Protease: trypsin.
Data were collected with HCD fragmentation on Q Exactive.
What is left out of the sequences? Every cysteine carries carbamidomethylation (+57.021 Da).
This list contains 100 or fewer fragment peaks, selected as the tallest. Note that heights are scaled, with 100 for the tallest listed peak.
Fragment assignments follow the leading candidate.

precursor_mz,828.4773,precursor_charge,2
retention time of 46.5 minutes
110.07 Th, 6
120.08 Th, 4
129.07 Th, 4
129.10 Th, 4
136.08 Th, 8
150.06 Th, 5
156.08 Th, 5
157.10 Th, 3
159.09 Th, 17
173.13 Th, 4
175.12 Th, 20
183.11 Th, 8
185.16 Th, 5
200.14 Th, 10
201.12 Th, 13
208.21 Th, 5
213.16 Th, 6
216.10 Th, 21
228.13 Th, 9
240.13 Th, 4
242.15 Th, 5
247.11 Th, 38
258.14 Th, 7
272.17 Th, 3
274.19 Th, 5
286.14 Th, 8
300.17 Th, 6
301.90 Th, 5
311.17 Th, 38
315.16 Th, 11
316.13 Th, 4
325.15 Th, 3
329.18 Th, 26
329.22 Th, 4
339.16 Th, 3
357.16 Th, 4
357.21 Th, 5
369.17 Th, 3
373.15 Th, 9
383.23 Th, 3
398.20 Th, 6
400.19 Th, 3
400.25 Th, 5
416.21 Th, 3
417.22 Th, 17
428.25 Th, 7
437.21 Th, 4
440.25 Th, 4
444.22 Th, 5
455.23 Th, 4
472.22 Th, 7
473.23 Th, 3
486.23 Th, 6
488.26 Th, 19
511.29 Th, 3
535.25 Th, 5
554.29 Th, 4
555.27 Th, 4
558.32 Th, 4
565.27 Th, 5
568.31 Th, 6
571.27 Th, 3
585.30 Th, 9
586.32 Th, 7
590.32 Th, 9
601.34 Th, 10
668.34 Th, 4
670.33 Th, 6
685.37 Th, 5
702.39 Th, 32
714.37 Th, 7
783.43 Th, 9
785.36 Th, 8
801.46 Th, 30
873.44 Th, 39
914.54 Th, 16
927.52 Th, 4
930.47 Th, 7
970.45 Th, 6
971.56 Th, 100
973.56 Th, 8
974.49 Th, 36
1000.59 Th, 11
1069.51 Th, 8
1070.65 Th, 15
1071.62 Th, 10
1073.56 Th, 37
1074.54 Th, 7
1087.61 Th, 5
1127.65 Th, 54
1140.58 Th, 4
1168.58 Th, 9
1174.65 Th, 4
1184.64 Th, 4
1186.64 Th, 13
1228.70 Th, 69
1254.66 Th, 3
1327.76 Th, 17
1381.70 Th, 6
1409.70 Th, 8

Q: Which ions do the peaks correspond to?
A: 175.12 -> y1, 417.22 -> y4, 488.26 -> y5, 601.34 -> y6, 702.39 -> y7, 801.46 -> y8, 914.54 -> y9, 971.56 -> y10, 1127.65 -> y12, 1228.70 -> y13, 1327.76 -> y14, 201.12 -> b2, 329.18 -> b3, 428.25 -> b4, 586.32 -> b6, 400.19 -> y4-NH3, 183.11 -> b2-H2O, 311.17 -> b3-H2O, 511.29 -> b5-H2O, 568.31 -> b6-H2O, 173.13 -> a2, 400.25 -> a4, 129.07 -> int AG, 129.10 -> int GV-CO, 157.10 -> int GV, 185.16 -> int LV-CO, 200.14 -> int QV-CO, 213.16 -> int LV, 216.10 -> int SQ, 228.13 -> int QV, 240.13 -> int VTG-H2O, 242.15 -> int LAG, 258.14 -> int VTG, 315.16 -> int SQV, 357.21 -> int VTGV, 416.21 -> int SQVT

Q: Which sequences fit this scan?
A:
#1 ISQVTGVGLVTLAGGQR (prob. 0.99)

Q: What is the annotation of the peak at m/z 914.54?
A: The ion observed at m/z 914.54 is y9. It represents the last 9 residues (LVTLAGGQR), charge 1+.

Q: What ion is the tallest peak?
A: mz=971.56; ion=y10; description=the last 10 residues (GLVTLAGGQR), charge 1+

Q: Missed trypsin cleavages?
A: Zero.